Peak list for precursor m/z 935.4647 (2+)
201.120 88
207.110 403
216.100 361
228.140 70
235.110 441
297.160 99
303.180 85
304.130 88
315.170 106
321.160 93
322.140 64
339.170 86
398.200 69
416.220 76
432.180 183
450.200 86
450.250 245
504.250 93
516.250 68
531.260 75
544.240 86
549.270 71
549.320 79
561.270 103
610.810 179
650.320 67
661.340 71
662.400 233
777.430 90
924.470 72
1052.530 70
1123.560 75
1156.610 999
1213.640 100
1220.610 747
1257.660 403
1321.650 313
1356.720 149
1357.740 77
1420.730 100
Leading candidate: SFSQVTPAQM[+15.9949]DLVFQR, probability 99%
Modifications: oxidation on M10 | Calculated monoisotopic mass: 1868.9091 Da | Mass error: +3.1 ppm | Intensity explained: 81% | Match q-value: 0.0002 | From protein: Kynurenine/alpha-aminoadipate aminotransferase, mitochondrial (Aadat, Q64602) | Protein positions: 401-416 | Organism: Rattus norvegicus | Precursor neutral mass: 1868.915 Da | Peptide ends: one end was not made by the enzyme | Order not shown by the fragments: S1-F2, Q15-R16
Matched peaks:
303.180 → y2
450.250 → y3
549.320 → y4
662.400 → y5
777.430 → y6
924.470 → y7
1052.530 → y8
1123.560 → y9
1220.610 → y10
610.810 → y10^2+
1321.650 → y11
661.340 → y11^2+
1420.730 → y12
235.110 → b2
322.140 → b3
450.200 → b4
549.270 → b5
650.320 → b6
1156.610 → y10-64
1257.660 → y11-64
304.130 → b3-18
531.260 → b5-18
207.110 → a2
216.100 → int(SQ)
297.160 → int(PAQ)
315.170 → int(SQV)

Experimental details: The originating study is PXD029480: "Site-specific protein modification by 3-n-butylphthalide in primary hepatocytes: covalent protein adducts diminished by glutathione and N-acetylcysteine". Sampled organism(s): Rattus norvegicus. The sample was digested using trypsin. Acquisition instrument: Q Exactive HF-X.